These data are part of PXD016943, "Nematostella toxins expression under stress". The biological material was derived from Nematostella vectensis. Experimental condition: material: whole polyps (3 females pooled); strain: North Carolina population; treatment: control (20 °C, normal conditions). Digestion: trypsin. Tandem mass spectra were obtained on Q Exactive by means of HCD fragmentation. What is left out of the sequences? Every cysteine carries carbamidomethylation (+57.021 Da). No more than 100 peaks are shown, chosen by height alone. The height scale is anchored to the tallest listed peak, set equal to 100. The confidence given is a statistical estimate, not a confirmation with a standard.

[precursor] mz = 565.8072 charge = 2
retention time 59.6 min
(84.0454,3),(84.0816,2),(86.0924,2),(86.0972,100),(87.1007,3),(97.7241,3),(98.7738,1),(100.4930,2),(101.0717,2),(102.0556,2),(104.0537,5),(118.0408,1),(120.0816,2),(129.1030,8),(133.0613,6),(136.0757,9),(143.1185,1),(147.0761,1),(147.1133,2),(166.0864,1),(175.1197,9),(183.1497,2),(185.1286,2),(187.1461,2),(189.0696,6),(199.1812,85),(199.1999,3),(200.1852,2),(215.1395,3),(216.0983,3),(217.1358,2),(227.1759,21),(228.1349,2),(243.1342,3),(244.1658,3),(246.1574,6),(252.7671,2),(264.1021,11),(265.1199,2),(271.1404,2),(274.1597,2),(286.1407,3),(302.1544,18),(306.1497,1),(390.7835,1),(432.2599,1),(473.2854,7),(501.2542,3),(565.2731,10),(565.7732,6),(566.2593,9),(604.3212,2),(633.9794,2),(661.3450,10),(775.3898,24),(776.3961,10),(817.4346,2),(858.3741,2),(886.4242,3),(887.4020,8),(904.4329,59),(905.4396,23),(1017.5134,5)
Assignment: LIENGMNIAR 99%
Modifications: none
Theoretical neutral mass: 1129.5914 Da
Precursor error: +7.5 ppm
Matched intensity: 75%
Bonds covered: 8 of 9
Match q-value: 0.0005
Source protein: Pyruvate kinase (NEMVEDRAFT_v1g157664, A7RER9)
Position in protein: 67-76
Order taken from the database: N7-I8
Ion assignments: Imm-E-18 at 84.05; Imm-L/I at 86.10; Imm-L/I isotope at 87.10; Imm-E at 102.06; Imm-M at 104.05; y1 at 175.12; int(IA) at 185.13; int(GM) at 189.07; a2 at 199.18; a2 isotope at 200.19; int(IE-28) at 215.14; b2 at 227.18; int(NI) at 228.13; int(IE) at 243.13; y2 at 246.16; y4 at 473.29; y5 at 604.32; y6 at 661.35; y7 at 775.39; y7 isotope at 776.40; y8-18 at 886.42; y8-17 at 887.40; y8 at 904.43; y8 isotope at 905.44; y9 at 1017.51